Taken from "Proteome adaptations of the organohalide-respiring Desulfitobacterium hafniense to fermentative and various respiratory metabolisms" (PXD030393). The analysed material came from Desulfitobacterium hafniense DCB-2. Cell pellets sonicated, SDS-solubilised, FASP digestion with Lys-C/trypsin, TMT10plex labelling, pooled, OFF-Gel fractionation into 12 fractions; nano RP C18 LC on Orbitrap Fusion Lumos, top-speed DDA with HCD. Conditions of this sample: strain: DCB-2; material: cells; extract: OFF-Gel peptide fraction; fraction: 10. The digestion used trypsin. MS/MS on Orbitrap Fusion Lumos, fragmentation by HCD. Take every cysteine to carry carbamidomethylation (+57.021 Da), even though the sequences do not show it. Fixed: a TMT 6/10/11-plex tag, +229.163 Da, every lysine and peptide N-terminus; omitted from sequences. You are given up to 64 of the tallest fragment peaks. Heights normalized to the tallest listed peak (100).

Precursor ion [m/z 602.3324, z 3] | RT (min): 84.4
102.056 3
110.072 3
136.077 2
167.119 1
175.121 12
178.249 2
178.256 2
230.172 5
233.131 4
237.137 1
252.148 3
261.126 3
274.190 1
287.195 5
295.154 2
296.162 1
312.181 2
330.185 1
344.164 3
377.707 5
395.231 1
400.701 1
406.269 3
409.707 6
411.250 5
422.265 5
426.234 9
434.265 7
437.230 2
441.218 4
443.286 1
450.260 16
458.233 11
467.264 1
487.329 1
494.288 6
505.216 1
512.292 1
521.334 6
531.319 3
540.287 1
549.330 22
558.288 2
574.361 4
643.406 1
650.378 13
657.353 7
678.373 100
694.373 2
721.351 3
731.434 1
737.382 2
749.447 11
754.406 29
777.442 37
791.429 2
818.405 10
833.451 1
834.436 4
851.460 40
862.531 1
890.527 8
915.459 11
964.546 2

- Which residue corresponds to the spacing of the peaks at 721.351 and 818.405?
  Here the gap is 97.054, a match for proline (P) with its residue mass of 97.053.

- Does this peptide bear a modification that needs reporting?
  Yes, list oxidation on M10.

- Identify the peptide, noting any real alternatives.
  GYVEVLPPYM(+15.99)VHR [confident]

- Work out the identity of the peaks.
  102.056 -> immonium E; 110.072 -> immonium H; 136.077 -> immonium Y; 175.121 -> y1; 230.172 -> tag ion; 233.131 -> int. PY-CO; 237.137 -> int. VH; 261.126 -> int. PY; 287.195 -> b1; 295.154 -> y2-NH3; 312.181 -> y2; 377.707 -> y6-CH4SO²⁺; 409.707 -> y6²⁺; 411.250 -> y3; 422.265 -> a2; 426.234 -> y7-CH4SO²⁺; 450.260 -> b2; 458.233 -> y7²⁺; 494.288 -> y4-CH4SO; 505.216 -> int. PPYM(+15.99); 521.334 -> a3; 531.319 -> b3-H2O; 549.330 -> b3; 558.288 -> y4; 650.378 -> a4; 657.353 -> y5-CH4SO; 678.373 -> b4; 721.351 -> y5; 749.447 -> a5; 754.406 -> y6-CH4SO; 777.442 -> b5; 818.405 -> y6; 851.460 -> y7-CH4SO; 862.531 -> a6; 890.527 -> b6; 915.459 -> y7; 964.546 -> y8-CH4SO

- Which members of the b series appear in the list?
  b1, b2, b3, b4, b5 and b6.

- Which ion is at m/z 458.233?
  What appears at m/z 458.233 is y7²⁺, namely the last 7 residues (PPYMVHR), charge 2+.

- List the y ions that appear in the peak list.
  y1, y2, y3, y4, y5, y6 and y7.

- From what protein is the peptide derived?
  Serine--tRNA ligase (serS, B8FXX3), residues 188 to 200.